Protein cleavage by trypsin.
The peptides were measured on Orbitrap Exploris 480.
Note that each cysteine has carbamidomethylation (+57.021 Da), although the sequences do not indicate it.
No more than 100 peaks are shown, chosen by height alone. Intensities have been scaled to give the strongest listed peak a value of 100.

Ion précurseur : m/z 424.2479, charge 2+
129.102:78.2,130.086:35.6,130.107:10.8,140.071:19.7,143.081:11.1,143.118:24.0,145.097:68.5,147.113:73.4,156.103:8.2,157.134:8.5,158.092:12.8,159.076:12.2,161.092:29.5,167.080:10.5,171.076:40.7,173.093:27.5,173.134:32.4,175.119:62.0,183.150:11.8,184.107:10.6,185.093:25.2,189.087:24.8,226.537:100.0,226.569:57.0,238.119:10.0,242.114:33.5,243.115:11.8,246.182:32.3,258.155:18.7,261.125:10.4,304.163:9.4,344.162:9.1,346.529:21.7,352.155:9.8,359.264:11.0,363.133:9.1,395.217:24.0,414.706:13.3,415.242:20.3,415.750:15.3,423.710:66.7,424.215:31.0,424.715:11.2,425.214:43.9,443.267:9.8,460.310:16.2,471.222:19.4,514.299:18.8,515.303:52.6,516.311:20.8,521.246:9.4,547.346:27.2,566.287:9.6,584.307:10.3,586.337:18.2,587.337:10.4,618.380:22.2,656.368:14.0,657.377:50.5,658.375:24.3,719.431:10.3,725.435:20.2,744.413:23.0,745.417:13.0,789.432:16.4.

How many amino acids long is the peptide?
The peptide has 8 residues.

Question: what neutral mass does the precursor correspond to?
846.481 Da, which is the difference m/z − 1.00728 multiplied by 2.

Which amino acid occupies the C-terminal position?
The residue is lysine (K).

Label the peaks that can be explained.
147.113  y1
246.182  y2
359.264  y3
460.310  y4
547.346  y5
618.380  y6
719.431  y7
129.102  y1-H2O
130.086  y1-NH3
471.222  b5-H2O
584.307  b6-H2O
415.242  parent-H2O(2+)
130.107  y1-H2O 13C

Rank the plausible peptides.
QTASTIVK
Match probability: 99%

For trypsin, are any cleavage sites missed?
None.